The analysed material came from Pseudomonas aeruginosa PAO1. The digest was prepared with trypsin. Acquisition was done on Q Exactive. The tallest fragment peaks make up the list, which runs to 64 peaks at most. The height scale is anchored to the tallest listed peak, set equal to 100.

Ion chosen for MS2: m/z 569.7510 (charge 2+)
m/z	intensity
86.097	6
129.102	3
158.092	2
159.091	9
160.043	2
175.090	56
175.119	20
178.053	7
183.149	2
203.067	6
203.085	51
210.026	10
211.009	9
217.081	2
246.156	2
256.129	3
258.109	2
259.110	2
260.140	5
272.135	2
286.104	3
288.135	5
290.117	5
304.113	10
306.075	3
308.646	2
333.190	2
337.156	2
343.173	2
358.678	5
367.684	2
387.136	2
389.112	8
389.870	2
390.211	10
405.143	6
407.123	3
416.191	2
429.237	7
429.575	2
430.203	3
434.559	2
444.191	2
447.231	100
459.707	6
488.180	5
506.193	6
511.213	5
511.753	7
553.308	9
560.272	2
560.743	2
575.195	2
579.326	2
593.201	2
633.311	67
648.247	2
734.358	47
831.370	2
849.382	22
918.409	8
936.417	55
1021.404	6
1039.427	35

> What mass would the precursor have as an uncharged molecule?
It is 1137.487 Da, since (m/z − 1.00728) × 2 gives that value.

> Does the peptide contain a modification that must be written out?
No, none to report.

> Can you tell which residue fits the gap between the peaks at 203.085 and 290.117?
That is a gap of 87.032, so it matches serine (S) (residue mass 87.032).

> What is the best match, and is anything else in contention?
  VCSDTWGGSAR | 0.99

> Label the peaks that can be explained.
y1 +R 175.119 | y2 +A 246.156 | y3 +S 333.190 | y4 +G 390.211 | y5 +G 447.231 | y6 +W 633.311 | y7 +T 734.358 | y7 2+ 367.684 | y8 +D 849.382 | y9 +S 936.417 | y10 +C 1039.427 | b2 +VC 203.085 | b3 +S 290.117 | b4 +D 405.143 | b5 +T 506.193 | y1-NH3 158.092 | y5-NH3 430.203 | y6-NH3 2+ 308.646 | y7-H2O 2+ 358.678 | y8-H2O 831.370 | y8-H2O 2+ 416.191 | y9-H2O 918.409 | y9-H2O 2+ 459.707 | y10-H2O 2+ 511.213 | b4-H2O 387.136 | b5-H2O 488.180 | a2 175.090 | precursor-H2O 2+ 560.743 | int(SD) 203.067 | int(DT) 217.081 | int(TW-CO) 260.140 | int(SDT-H2O) 286.104 | int(TW) 288.135 | int(SDT) 304.113 | int(CSD) 306.075 | int(CSDT) 407.123 | immonium W 159.091

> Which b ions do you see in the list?
b2, b3, b4 and b5.